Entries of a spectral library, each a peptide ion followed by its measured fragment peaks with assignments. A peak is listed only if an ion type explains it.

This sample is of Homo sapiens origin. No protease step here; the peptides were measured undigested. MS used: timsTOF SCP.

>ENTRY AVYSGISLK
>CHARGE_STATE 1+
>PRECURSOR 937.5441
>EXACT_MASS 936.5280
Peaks
(347.232,100)[y(3)+] (767.433,91)[y(7)+] (604.361,75)[y(6)+] (517.337,50)[y(5)+] (460.221,48)[b(5)-H2O+] (478.231,43)[b(5)+] (591.314,38)[b(6)+] (460.316,36)[y(4)+]
(563.318,31)[a(6)+] (919.525,31)[parent-H2O+] (660.336,28)[b(7)-H2O+] (421.208,17)[b(4)+] (678.360,16)[b(7)+] (605.372,15)[y(6)+ isotope] (450.239,15)[a(5)+] (866.502,15)[y(8)+]
(393.214,13)[a(4)+] (650.353,11)[a(7)+] (403.206,10)[b(4)-H2O+] (749.435,10)[y(7)-H2O+] (334.183,9)[b(3)+] (773.426,9)[b(8)-H2O+] (791.434,6)[b(8)+]
Confidence in the match: very strong, 99%

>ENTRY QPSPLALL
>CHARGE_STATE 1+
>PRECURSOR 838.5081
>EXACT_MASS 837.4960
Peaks
(820.493,100)[parent-H2O+] (577.299,57)[b(6)-NH3+] (506.263,40)[b(5)-NH3+] (707.410,20)[b(7)+] (690.385,20)[b(7)-NH3+] (526.363,17)[y(5)+] (594.330,14)[b(6)+] (393.179,8)[b(4)-NH3+]
(689.398,7)[b(7)-H2O+] (395.262,5)[internal PLAL] (523.289,5)[b(5)+] (710.439,4)[y(7)+] (466.268,4)[internal PSPLA] (369.216,3)[internal SPLA] (282.180,3)[internal PLA] (576.313,3)[b(6)-H2O+]
(613.391,3)[y(6)+] (679.417,2)[a(7)+] (595.377,2)[y(6)-H2O+] (313.159,2)[b(3)+]
Confidence in the match: very strong, 99%

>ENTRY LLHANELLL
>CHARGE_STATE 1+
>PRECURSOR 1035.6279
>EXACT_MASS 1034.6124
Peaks
(678.358,100)[b(6)+] (791.446,66)[b(7)+] (364.238,41)[b(3)+] (904.533,29)[b(8)+] (435.271,27)[b(4)+] (549.317,25)[b(5)+] (774.419,16)[b(7)-NH3+] (809.452,12)[y(7)+]
(650.360,12)[a(6)+] (452.190,9)[internal HANE] (357.180,7)[internal NEL] (407.282,7)[a(4)+] (763.444,6)[a(7)+] (661.330,6)[b(6)-NH3+] (922.539,6)[y(8)+] (428.218,5)[internal ANEL]
(532.295,5)[b(5)-NH3+] (876.541,5)[a(8)+] (1018.609,5)[parent-NH3+] (887.498,5)[b(8)-NH3+] (521.323,3)[a(5)+] (315.136,2)[internal ANE]
Confidence in the match: very strong, 99%

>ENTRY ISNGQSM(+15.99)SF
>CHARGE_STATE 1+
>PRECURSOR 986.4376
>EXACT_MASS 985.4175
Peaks
(500.251,100)[b(5)+] (969.402,90)[parent-NH3+] (786.307,90)[y(7)+] (672.266,84)[y(6)+] (821.345,68)[b(8)+] (803.338,61)[b(8)-H2O+] (570.263,56)[b(6)-NH3+] (487.195,48)[y(4)+]
(734.315,47)[b(7)+] (717.296,41)[b(7)-NH3+] (569.271,36)[b(6)-H2O+] (968.409,34)[parent-H2O+] (587.291,34)[b(6)+] (655.251,32)[y(6)-NH3+] (387.169,31)[internal SNGQ] (873.350,31)[y(8)+]
(922.439,30)[parent-CH4SO+] (615.251,28)[y(5)+] (559.287,27)[a(6)+] (597.234,25)[y(5)-H2O+] (768.299,21)[y(7)-H2O+] (670.318,19)[b(7)-CH4SO+] (300.131,17)[internal NGQ] (472.256,17)[a(5)+]
(400.154,15)[y(3)+]
Confidence in the match: very strong, 99%